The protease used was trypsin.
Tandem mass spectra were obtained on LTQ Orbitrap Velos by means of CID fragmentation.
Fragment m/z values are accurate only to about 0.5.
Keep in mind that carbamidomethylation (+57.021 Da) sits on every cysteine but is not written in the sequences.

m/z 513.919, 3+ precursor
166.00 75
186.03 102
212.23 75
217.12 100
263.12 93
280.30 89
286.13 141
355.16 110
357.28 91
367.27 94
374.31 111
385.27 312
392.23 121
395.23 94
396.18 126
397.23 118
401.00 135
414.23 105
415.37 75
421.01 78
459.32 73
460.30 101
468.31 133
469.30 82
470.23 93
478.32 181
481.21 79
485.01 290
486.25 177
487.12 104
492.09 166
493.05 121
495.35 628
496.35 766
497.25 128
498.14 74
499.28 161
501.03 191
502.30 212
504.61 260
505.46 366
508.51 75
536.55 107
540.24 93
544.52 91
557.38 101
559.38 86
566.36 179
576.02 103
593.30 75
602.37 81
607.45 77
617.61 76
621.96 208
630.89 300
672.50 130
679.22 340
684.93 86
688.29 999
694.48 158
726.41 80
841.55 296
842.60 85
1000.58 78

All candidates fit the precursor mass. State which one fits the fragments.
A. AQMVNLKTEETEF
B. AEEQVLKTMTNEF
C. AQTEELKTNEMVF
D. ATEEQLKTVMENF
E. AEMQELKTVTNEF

The answer is ATEEQLKTVMENF, option D.

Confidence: 0.99
Fragment assignments:
166.00 → y1+
540.24 → y4+
559.38 → b5+
672.50 → b6+
401.00 → b7++
1000.58 → b9+
501.03 → b9++
566.36 → b10++
630.89 → b11++
688.29 → b12++
263.12 → y2-NH3+
621.96 → b11-H2O++
280.30 → y2+ or b5++
679.22 → b12-H2O++ or b12-NH3++